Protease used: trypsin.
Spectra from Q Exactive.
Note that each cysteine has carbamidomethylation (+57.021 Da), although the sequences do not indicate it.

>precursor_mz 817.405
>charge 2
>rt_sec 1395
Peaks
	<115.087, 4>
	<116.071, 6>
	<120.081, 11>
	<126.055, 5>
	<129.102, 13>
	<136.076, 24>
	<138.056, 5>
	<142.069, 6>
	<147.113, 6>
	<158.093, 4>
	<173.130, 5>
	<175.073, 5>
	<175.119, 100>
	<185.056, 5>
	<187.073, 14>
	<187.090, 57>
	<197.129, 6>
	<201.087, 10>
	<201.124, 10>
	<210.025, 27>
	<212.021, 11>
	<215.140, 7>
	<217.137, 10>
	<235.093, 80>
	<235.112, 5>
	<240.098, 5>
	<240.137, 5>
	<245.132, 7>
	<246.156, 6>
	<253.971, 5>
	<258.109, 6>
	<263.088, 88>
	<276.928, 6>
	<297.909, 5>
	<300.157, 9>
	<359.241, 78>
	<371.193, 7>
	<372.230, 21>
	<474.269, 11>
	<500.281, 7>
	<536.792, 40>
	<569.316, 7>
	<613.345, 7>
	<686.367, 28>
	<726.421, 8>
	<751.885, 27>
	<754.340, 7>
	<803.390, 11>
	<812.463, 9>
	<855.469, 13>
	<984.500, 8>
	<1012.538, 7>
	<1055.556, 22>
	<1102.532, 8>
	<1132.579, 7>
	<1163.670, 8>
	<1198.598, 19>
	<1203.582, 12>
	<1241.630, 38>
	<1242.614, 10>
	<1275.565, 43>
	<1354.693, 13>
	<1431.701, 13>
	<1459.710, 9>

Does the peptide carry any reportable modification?
No, none.

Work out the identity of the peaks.
175.119 [y1], 246.156 [y2], 359.241 [y3], 474.269 [y4], 536.792 [y9(2+)], 686.367 [y12(2+)], 751.885 [y13(2+)], 263.088 [b2], 1275.565 [b11], 1459.710 [b13], 158.093 [y1-NH3], 613.345 [y5-NH3], 726.421 [y6-NH3], 855.469 [y7-NH3], 984.500 [y8-NH3], 1055.556 [y9-NH3], 1354.693 [y12-NH3], 235.093 [a2], 1431.701 [a13], 187.073 [int. GE], 201.087 [int. EA], 217.137 [int. ML-CO], 240.098 [int. GEA-H2O], 245.132 [int. ML], 258.109 [int. GEA], 300.157 [int. LGE], 371.193 [int. LGEA]

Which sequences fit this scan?
MMLGEAEEIRDIAR (secure)

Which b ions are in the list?
b2, b11 and b13.